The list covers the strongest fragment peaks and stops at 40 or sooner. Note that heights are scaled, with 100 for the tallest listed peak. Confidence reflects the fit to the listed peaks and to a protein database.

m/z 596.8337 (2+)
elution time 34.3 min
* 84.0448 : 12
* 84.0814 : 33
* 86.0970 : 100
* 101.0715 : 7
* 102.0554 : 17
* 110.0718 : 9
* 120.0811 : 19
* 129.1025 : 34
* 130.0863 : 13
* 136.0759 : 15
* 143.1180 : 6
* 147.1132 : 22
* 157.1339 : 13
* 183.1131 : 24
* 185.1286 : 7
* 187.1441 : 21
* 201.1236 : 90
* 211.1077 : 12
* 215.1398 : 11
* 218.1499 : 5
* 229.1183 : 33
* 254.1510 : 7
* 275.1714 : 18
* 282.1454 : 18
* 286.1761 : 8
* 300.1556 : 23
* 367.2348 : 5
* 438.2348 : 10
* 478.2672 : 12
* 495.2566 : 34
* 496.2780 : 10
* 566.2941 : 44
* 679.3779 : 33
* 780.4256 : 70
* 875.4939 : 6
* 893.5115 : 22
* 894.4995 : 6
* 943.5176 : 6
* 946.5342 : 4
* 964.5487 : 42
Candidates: {"EVALTLAGYGAK": "99%"}
Elemental formula: C54H89N13O17
Calculated mass: 1191.6499 Da
Precursor mass error: +2.4 ppm
Share of listed intensity explained: 88%
Observed mass: 1191.653 Da
Peaks accounted for: Imm-E-H2O at 84.0448; Imm-K-NH3 at 84.0814; Imm-L/I at 86.0970; a1 at 102.0554; y1-H2O at 129.1025; y1-NH3 at 130.0863; Imm-Y at 136.0759; y1 at 147.1132; internal AL-CO at 157.1339; internal AL at 185.1286; internal LT-CO at 187.1441; a2 at 201.1236; b2-H2O at 211.1077; internal LT at 215.1398; y2 at 218.1499; b2 at 229.1183; y3 at 275.1714; b3-H2O at 282.1454; internal ALT at 286.1761; b3 at 300.1556; y4 at 438.2348; y5 at 495.2566; b5-H2O at 496.2780; y6 at 566.2941; y7 at 679.3779; y8 at 780.4256; y9-H2O at 875.4939; y9 at 893.5115; y10-H2O at 946.5342; y10 at 964.5487

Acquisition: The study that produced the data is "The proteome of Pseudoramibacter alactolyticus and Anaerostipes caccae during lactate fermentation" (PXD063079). The study's record names Anaerostipes caccae and Pseudoramibacter alactolyticus. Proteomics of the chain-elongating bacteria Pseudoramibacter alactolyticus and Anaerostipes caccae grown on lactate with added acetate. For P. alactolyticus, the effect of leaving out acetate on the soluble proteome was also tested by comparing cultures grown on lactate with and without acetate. Sample conditions: material: cells; time: mid-exponential phase. Proteolytic enzyme: trypsin. Acquisition: HCD on Q Exactive.